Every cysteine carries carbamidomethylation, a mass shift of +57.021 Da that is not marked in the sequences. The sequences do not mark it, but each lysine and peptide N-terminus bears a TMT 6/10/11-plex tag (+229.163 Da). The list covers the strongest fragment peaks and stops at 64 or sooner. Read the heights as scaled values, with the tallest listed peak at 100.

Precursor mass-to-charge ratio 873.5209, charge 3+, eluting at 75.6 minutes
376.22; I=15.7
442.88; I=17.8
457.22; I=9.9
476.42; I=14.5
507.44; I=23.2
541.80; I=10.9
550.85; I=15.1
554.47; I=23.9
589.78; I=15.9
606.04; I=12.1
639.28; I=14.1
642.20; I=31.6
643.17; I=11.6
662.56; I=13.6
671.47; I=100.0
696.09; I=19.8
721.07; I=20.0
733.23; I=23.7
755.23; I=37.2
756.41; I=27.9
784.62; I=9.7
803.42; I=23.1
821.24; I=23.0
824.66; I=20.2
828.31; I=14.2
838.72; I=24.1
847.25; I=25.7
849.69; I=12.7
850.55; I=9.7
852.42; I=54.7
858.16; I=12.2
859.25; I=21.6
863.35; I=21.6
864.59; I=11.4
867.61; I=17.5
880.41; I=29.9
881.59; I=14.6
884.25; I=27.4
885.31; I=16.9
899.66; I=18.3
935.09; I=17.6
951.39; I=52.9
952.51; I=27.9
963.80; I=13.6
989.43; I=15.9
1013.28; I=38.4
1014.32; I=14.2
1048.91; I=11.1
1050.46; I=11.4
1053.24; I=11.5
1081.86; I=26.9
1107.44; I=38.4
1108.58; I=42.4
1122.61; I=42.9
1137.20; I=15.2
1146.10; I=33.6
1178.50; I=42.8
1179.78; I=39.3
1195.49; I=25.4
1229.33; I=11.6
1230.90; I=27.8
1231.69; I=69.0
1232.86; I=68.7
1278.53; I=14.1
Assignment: VQGGALEESQLVAGVAFKK
Estimated confidence: 99%
Modifications: only the fixed ones
Elemental formula: C110[13C]12H203N26[15N]3O33
Share of listed intensity explained: 44%
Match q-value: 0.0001
Neutral mass: 2617.541 Da
Stretches of unproven order: G4-A5, Q10-L11
Fragment assignments: {"671.47": "b11 2+", "951.39": "y4", "1178.50": "y7", "1107.44": "y6", "1013.28": "b8", "755.23": "b6", "1146.10": "y18 2+", "642.20": "b5", "880.41": "y3", "952.51": "y4 iso1", "884.25": "b7", "1081.86": "y17 2+", "733.23": "y2", "803.42": "y11 2+", "863.35": "y3-NH3", "885.31": "b7 iso1", "589.78": "y7 2+", "550.85": "b9 2+", "881.59": "y3 iso1", "1014.32": "b8 iso1", "639.28": "y8 2+", "643.17": "b5 iso1", "1053.24": "y16 2+", "1050.46": "y5", "784.62": "b14 2+"}

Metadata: The sample originates from Mus musculus. The digesting enzyme was trypsin. The spectra were recorded with CID fragmentation. Expect fragment mass errors of up to 0.5 m/z.